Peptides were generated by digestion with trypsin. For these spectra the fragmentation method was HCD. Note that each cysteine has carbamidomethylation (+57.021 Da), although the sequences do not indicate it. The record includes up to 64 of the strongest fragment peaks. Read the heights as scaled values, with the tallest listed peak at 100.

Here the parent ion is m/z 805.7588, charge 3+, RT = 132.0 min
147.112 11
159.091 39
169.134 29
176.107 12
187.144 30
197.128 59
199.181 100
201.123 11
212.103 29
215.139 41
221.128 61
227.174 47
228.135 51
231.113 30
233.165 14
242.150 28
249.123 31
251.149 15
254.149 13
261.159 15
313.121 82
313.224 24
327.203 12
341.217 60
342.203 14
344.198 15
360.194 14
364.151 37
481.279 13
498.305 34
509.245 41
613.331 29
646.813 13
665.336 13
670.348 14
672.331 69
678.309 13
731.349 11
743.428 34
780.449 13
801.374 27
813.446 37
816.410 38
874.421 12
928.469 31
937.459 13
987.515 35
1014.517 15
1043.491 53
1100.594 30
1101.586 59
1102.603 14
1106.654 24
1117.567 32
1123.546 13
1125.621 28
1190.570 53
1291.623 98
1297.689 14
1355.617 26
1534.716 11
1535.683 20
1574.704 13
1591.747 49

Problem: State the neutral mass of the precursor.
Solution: The value is 2414.255 Da, the product of (m/z − 1.00728) and 3.

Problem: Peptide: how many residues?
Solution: Residues: 23.

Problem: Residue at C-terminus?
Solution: Lysine (K).

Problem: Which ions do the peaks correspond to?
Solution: {"147.112": "y1", "498.305": "y4", "613.331": "y5", "813.446": "y7", "928.469": "y8", "1043.491": "y9", "1190.570": "y10", "1291.623": "y11", "1534.716": "y13", "1591.747": "y14", "227.174": "b2", "341.217": "b4", "481.279": "y4-NH3", "1574.704": "y14-NH3", "1106.654": "b12-H2O", "199.181": "a2", "313.224": "a4", "228.135": "internal-LGG", "327.203": "internal-GGIV", "364.151": "internal-TFD", "159.091": "W immonium"}

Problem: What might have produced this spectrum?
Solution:
#1 LLGGIVATVGGWTFDDSIDTHLK (prob. 0.99)

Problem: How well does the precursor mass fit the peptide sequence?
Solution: The computed m/z is 805.7567; the error is therefore +2.6 ppm.